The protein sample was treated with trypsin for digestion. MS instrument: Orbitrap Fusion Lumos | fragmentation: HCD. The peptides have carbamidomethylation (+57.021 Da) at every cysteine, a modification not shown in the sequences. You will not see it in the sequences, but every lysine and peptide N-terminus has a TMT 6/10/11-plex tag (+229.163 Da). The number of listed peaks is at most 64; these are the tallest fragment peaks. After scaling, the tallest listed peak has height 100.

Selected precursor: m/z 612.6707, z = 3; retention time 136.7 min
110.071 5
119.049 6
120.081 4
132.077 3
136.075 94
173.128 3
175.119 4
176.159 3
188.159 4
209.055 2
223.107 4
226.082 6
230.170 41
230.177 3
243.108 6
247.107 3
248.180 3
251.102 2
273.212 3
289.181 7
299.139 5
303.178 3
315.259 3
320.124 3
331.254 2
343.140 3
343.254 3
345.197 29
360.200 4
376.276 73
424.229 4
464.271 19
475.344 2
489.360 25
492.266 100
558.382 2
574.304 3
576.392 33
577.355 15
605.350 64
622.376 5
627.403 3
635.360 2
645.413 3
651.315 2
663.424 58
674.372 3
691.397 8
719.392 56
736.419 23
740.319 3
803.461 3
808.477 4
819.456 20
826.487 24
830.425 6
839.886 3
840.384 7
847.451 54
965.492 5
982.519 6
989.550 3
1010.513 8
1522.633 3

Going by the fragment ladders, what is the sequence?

Precursor neutral mass is 1834.990 Da (m/z 612.6707, charge state 3+).

y series, C-terminal end first, starting from the mass of water plus a proton (19.018):
y1 376.276: +357.258 = K(+229.16)
y2 489.360: +113.084 = L/I
y3 576.392: +87.032 = S
y4 663.424: +87.032 = S
y5 826.487: +163.063 = Y
y6 989.550: +163.063 = Y
Subtract the last y ion from the whole peptide (MH+): 846.45 = a gap that this step does not resolve

b ions: N-terminus first, starting mass one proton (1.007):
b1 345.197: +344.190 = D with the terminal +229.16
b2 492.266: +147.069 = F
b3 605.350: +113.084 = L/I
b4 719.392: +114.042 = N
b5 847.451: +128.059 = Q
b6 1010.513: +163.062 = Y

The peptide matched here is DFINQYYSSIK; its mass is calculated as 1834.987 Da. The steps do not tell L from I, so the letters chosen there are not shown by the ladders.

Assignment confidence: 0.99
Ions assigned:
120.081: imm(F)
136.075: imm(Y)
223.107: int YS-CO
230.170: whole tag
243.108: int NQ
251.102: int YS
345.197: b(1)
376.276: y(1)
464.271: a(2)
489.360: y(2)
492.266: b(2)
558.382: y(3)-H2O
576.392: y(3)
577.355: a(3)
605.350: b(3)
645.413: y(4)-H2O
663.424: y(4)
691.397: a(4)
719.392: b(4)
808.477: y(5)-H2O
819.456: a(5)
826.487: y(5)
830.425: b(5)-NH3
847.451: b(5)
982.519: a(6)
989.550: y(6)
1010.513: b(6)